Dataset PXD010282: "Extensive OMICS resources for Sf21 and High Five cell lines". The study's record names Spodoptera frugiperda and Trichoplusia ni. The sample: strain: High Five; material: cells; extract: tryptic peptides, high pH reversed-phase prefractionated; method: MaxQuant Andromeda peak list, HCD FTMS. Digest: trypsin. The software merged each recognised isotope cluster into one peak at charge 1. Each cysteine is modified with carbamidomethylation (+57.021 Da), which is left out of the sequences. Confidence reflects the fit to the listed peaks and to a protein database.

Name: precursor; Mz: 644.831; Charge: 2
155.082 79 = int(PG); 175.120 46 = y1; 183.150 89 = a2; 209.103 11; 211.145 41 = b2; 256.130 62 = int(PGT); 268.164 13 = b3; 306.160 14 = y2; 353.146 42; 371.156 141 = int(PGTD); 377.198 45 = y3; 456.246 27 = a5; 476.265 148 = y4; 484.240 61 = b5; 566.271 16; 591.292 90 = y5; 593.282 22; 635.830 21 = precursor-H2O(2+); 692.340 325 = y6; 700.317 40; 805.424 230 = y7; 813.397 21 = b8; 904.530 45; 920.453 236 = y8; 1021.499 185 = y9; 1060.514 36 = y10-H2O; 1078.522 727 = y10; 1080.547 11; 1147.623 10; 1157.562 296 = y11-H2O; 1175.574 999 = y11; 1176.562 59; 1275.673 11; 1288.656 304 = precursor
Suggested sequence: LPGTDITDVAMR
Est. probability: 0.99
Measured neutral mass: 1287.647 Da; Residues the ladder does not order: none